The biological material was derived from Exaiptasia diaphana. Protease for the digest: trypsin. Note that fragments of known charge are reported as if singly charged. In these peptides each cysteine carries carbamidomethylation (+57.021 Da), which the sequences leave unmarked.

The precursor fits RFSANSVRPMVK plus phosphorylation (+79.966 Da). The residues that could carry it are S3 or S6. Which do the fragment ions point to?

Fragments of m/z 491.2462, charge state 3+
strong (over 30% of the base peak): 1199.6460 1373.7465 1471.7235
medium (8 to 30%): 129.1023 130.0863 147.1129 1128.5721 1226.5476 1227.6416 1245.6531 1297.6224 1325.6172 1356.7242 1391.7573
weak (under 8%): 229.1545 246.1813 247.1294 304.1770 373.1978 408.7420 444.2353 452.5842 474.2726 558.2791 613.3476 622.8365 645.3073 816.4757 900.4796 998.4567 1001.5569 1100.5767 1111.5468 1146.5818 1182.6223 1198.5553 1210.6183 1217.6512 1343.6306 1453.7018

The site of modification is S3; the peptide is RFS(+79.97)ANSVRPMVK. There is a fit between y7++ at 408.7420, y7 at 816.4757 and y9 at 1001.5569 and S3, and none between y7++ at 408.7420, y7 at 816.4757 and y9 at 1001.5569 and S6.

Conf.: 99%
Marked peaks: y1 = 147.1129 | y2 = 246.1813 | y4 = 474.2726 | y7 = 816.4757 | y7++ = 408.7420 | y9 = 1001.5569 | b2 = 304.1770 | b8 = 998.4567 | b10 = 1226.5476 | b11 = 1325.6172 | y1-H2O = 129.1023 | y1-NH3 = 130.0863 | y2-NH3 = 229.1545 | y5-NH3 = 613.3476 | y11-H3PO4 = 1217.6512 | y11-H2O = 1297.6224 | b3-H3PO4 = 373.1978 | b4-H3PO4 = 444.2353 | b5-H3PO4 = 558.2791 | b6-H3PO4 = 645.3073 | b8-H3PO4 = 900.4796 | b10-H3PO4 = 1128.5721 | b11-H3PO4 = 1227.6416 | a10 = 1198.5553 | parent = 1471.7235